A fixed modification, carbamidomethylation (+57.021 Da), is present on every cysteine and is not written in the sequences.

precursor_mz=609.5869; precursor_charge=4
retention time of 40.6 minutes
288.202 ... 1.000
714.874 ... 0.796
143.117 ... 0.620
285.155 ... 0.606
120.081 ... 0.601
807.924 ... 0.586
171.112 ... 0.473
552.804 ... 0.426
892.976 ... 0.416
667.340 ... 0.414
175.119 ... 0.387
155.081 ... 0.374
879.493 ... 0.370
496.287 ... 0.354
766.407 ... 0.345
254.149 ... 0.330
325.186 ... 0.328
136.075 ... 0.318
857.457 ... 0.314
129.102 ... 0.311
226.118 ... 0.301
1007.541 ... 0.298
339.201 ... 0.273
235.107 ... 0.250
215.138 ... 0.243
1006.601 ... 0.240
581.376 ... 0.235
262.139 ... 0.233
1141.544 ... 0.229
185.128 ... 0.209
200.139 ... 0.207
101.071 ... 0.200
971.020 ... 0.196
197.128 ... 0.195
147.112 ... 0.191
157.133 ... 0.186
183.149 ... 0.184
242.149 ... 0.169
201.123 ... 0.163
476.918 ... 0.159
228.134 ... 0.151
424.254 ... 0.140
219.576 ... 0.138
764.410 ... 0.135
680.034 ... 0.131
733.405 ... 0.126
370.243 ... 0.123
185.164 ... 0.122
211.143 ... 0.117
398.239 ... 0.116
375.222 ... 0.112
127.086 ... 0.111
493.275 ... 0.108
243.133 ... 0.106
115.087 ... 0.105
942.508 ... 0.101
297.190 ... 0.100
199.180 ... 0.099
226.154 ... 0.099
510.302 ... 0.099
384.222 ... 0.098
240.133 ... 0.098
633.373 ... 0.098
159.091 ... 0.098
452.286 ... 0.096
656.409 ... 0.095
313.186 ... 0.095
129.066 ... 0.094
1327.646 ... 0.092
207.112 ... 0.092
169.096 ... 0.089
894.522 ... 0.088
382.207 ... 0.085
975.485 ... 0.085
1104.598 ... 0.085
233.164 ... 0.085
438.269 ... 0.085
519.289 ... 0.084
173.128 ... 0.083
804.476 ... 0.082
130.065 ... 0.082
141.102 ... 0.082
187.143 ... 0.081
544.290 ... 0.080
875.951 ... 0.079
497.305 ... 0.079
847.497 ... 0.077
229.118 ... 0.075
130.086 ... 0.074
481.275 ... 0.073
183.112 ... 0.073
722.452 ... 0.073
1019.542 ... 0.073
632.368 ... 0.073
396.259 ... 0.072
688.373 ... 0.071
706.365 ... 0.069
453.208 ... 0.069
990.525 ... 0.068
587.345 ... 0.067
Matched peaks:
143.117 → a2
171.112 → b2
175.119 → y1
228.134 → internal GVA
254.149 → internal PGV
285.155 → b3
288.202 → y2
325.186 → internal NLP
370.243 → a4
382.207 → internal NLPG
398.239 → b4
424.254 → internal PGVAV
438.269 → internal INLP
476.918 → y12+++
633.373 → b7-H2O
680.034 → y19+++
688.373 → y5
706.365 → y12-NH3++
714.874 → y12++
764.410 → y13++
807.924 → y14++
857.457 → y15++
892.976 → y16++
942.508 → y17++
971.020 → y18++
1019.542 → y19++
Assignment: GINLPGVAVSVPALSEKDREDLR
Conf.: firm
Next best: nothing close
Formula: C105H179N31O35; Share of listed intensity explained: 39%; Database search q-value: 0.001

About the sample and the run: Proteins were proteolysed with trypsin.